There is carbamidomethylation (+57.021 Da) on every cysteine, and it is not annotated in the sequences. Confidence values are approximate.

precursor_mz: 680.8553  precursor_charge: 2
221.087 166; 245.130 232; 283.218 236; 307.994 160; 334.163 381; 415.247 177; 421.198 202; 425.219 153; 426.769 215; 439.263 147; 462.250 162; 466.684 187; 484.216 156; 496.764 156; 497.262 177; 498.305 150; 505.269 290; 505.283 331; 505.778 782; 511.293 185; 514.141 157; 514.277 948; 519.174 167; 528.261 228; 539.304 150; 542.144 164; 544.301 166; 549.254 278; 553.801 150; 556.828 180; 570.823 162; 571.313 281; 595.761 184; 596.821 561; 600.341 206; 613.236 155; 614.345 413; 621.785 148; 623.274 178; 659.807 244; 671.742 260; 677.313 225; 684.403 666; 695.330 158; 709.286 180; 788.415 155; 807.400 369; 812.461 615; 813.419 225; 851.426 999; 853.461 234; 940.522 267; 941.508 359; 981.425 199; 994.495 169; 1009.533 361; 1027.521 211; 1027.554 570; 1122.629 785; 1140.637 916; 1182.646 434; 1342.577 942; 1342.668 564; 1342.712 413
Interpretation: KQISNLQQSISD
Confidence: 99%
Explained intensity: 38%
Cleavages seen: 7 of 11
Protein: Keratin, type II cytoskeletal 1 (KRT1, P04264)
Location: 417-428
Protein's organism: Homo sapiens
Measured neutral mass: 1359.696 Da
Residues whose order the peaks leave open: K1-N5
Peak labels:
514.277,b9^2
1140.637,b10
1122.629,b10-18
684.403,b6
812.461,b7
1027.554,b9
614.345,b11^2
334.163,y3
1009.533,b9-18
505.269,b9-18^2
571.313,b5
549.254,y5
940.522,b8
677.313,y6
421.198,y4
462.250,b8-17^2
570.823,b10^2
439.263,b4-18

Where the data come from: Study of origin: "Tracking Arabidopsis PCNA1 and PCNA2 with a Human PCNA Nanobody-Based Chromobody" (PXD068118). Organism: Arabidopsis thaliana. Conditions of this sample: material: flower buds; treatment: pull-down with RFP-Trap; extract: formaldehyde cross-linked RFP-Trap immunoprecipitate. The sample was digested using trypsin. Source instrument: timsTOF Pro 2.